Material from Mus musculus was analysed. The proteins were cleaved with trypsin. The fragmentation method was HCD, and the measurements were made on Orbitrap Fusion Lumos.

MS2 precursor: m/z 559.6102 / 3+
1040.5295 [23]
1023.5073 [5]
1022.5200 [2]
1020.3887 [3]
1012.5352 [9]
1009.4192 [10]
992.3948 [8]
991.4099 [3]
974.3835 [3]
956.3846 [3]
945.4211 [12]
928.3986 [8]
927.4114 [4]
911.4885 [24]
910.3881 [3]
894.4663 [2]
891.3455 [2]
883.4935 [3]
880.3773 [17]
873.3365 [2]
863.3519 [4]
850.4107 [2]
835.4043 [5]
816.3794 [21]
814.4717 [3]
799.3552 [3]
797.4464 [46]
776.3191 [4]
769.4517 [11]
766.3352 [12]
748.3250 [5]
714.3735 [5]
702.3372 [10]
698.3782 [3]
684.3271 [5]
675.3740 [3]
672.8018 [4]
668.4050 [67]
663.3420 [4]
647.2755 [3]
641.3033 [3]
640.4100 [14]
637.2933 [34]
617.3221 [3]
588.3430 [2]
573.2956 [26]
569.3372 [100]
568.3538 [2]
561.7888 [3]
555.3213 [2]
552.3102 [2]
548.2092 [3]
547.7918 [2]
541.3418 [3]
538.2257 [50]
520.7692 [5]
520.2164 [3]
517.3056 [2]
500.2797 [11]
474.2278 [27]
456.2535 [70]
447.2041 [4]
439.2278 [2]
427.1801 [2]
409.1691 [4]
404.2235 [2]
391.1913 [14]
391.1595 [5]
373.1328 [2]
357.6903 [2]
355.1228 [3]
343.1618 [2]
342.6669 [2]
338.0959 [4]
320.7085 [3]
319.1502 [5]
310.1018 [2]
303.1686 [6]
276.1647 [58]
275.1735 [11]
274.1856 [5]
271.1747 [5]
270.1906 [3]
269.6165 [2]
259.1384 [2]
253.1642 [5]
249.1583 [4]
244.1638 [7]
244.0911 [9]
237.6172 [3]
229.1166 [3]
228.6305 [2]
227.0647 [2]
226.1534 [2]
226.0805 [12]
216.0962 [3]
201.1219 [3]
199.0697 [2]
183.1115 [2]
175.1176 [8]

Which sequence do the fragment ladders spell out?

The neutral mass is 1675.809 Da for the 3+ precursor at m/z 559.6102.

The y series is read from the C-terminus and starts from water plus a proton (19.018):
y1 175.1176: +156.0998 = R
y2 276.1647: +101.0471 = T
y3 391.1913: +115.0266 = D
y4 538.2257: +147.0344 = M(+15.99)
y5 637.2933: +99.0676 = V
y6 766.3352: +129.0419 = possibly E
y7 880.3773: +114.0421 = N
y8 1009.4192: +129.0419 = E
From the final y ion to the whole peptide (MH+): 667.40 = residues not identified by this step

The b series is read from the N-terminus and starts from a proton (1.007):
b2 270.1906: +269.1833 = a gap that may be L/I + R (this step gives no order)
b? 456.2535: +186.0629 = a gap that may be W, or A + D, or E + G (this step gives no order)
b? 569.3372: +113.0837 = L/I
b? 668.4050: +99.0678 = V
b? 797.4464: +129.0414 = E
b? 911.4885: +114.0421 = N
b? 1040.5295: +129.0410 = possibly E

Together the steps give <269.1833><186.0629>LVEN<129.0410>VM[Oxidation]DTR, with each open stretch written as its mass. I and L are not distinguished.

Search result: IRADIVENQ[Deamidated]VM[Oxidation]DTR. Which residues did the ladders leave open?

- IR: calculated 269.185, observed 269.1833
- AD: calculated 186.064, observed 186.0629
- Q[Deamidated]: calculated 129.043, observed 129.0410
Calculated mass 1675.820 Da; observed 1675.809 Da.

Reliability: secure
Fragment matches:
ion	m/z
y1	175.1176
int(DI-CO)	201.1219
int(EN-CO)	216.0962
int(EN-H2O)	226.0805
b4^2+	228.6305
int(DI)	229.1166
y4-CH4SO^2+	237.6172
int(EN)	244.0911
b2-NH3	253.1642
y2-NH3	259.1384
y4^2+	269.6165
b2	270.1906
y2	276.1647
y5^2+	319.1502
int(VEN)	343.1618
int(ENQ[Deamidated]-H2O)	355.1228
int(ENQ[Deamidated])	373.1328
y3	391.1913
b4-NH3	439.2278
b4	456.2535
y4-CH4SO	474.2278
y4-H2O	520.2164
b9^2+	520.7692
y4	538.2257
a5	541.3418
b5-NH3	552.3102
b10-NH3^2+	561.7888
b5	569.3372
y5-CH4SO	573.2956
y5	637.2933
a6	640.4100
b6	668.4050
y6-CH4SO	702.3372
y6-H2O	748.3250
y6	766.3352
a7	769.4517
b7	797.4464
y7-CH4SO	816.3794
y7-NH3	863.3519
y7	880.3773
a8	883.4935
b8-NH3	894.4663
b8	911.4885
y8-CH4SO	945.4211
y8-H2O	991.4099
y8-NH3	992.3948
y8	1009.4192
a9	1012.5352
b9-H2O	1022.5200
b9-NH3	1023.5073
b9	1040.5295